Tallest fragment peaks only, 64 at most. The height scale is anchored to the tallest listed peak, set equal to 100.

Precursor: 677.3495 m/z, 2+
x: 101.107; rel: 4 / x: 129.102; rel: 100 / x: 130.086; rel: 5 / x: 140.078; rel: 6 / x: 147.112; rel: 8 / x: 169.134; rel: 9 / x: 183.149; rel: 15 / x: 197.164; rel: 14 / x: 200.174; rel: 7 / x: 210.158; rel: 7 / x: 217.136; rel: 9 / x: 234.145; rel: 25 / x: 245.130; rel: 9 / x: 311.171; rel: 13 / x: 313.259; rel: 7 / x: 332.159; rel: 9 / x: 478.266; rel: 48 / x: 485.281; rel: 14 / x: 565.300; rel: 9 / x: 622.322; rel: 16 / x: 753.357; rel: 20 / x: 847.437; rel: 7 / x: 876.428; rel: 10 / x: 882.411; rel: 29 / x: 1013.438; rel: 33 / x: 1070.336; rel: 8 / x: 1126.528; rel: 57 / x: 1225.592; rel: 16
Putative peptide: KVLMEMGSPFSK, probability 99%
Theoretical neutral mass: 1352.6832 Da
Error: +0.9 ppm
Backbone bonds with an ion: 10 of 11
Protein: Glutamate--glyoxylate aminotransferase 1 (GGAT1, Q9LR30)
Position in protein: 268-279
Protein's organism: Arabidopsis thaliana
Residues whose order the peaks leave open: P9-F10
Annotated peaks:
101.107: a1
129.102: y1-H2O
130.086: y1-NH3
147.112: y1
200.174: a2
210.158: b2-H2O
217.136: int(LM-CO)
234.145: y2
245.130: int(LM)
313.259: a3
332.159: int(SPF)
478.266: y4
565.300: y5
622.322: y6
753.357: y7
876.428: b8
882.411: y8
1013.438: y9
1126.528: y10
1225.592: y11

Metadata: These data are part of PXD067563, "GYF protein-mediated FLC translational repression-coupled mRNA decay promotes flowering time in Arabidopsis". Sample species: Arabidopsis thaliana. Experimental condition: material: seedlings; time: 1 week old; genotype: gyf-1 complemented with pGYF1-GYF1-GFP; treatment: GFP-Trap pull-down; extract: GFP-Trap immunoprecipitate, on-bead digest. The digestion used trypsin. MS/MS on Orbitrap Eclipse, fragmentation by HCD.